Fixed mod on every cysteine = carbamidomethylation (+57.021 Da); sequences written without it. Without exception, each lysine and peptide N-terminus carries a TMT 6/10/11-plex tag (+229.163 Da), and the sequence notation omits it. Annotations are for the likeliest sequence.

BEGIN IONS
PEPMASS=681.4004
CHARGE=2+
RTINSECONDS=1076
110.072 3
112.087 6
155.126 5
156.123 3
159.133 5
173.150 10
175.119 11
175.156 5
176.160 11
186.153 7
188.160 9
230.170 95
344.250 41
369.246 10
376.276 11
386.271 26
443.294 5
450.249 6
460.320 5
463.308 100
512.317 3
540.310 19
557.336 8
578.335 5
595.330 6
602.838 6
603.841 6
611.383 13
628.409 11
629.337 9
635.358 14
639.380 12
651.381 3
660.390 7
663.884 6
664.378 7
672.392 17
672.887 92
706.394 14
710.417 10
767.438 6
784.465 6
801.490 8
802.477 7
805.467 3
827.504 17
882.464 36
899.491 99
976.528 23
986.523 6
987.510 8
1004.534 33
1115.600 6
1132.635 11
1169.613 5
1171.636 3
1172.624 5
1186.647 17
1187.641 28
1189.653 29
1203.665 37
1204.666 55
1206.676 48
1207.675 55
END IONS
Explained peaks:
112.087	immonium R-NH3
230.170	cleaved tag
376.276	y1
386.271	b1
443.294	b2
450.249	b7²⁺
463.308	y2
540.310	b3-NH3
557.336	b3
578.335	y3
635.358	y4
639.380	b4-NH3
672.392	p-H2O²⁺
672.887	p-NH3²⁺
706.394	y5
710.417	b5-NH3
767.438	b6-NH3
784.465	b6
805.467	y6
882.464	b7-NH3
899.491	b7
976.528	y8
986.523	b8
Peptide candidates:
1. RGNVAGDSK (near certain)
Chemical formula: C51[13C]8H102N16[15N]2O18
Theoretical neutral mass: 1360.7829 Da
Explained intensity: 52%
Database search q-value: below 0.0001
Source protein: Elongation factor 1-alpha 1 (Eef1a1, P10126)
Neutral mass: 1360.786 Da
Stretches of unproven order: none

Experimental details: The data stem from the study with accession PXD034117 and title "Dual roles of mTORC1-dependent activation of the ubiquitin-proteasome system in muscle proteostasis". In terms of species, the sample is from Mus musculus. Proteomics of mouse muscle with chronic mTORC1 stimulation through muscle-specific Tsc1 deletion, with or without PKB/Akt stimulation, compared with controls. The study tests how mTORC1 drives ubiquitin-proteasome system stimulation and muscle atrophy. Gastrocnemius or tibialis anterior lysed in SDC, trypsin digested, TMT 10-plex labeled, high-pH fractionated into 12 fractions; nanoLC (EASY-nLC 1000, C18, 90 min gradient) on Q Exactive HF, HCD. Conditions of this sample: material: skeletal muscle. Enzyme: trypsin. Spectra were acquired on Q Exactive HF.